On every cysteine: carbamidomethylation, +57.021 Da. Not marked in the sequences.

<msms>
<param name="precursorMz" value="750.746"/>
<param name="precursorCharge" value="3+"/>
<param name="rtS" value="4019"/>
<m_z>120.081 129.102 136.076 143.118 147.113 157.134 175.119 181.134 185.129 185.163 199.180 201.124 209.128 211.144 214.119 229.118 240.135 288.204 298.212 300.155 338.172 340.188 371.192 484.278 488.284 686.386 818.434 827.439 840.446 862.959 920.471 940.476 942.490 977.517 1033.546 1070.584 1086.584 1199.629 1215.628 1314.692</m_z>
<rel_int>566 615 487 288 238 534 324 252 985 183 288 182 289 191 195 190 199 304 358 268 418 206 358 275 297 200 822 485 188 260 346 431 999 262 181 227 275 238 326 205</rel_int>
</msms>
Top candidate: IALIDAP[Oxidation]LEVEKPELDAEIR
Reliability: 0.40
Also possible: anything else - 0.60
Measured neutral mass: 2249.216 Da
Assigned peaks: 157.134 is a2; 175.119 is y1; 185.129 is b2; 201.124 is int(ID-CO); 209.128 is y3^2+; 229.118 is int(ID); 288.204 is y2; 298.212 is b3; 300.155 is int(IDA); 340.188 is int(PEL); 488.284 is y4; 818.434 is y14-H2O^2+; 827.439 is y14^2+; 862.959 is y15^2+; 920.471 is y16^2+; 942.490 is y8; 1070.584 is y9; 1199.629 is y10

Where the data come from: The sample: organism: Metallosphaera javensis; material: whole cells; treatment: none (host monoculture). Proteolysis: trypsin. Instrument: Orbitrap Exploris 480; fragmentation: HCD.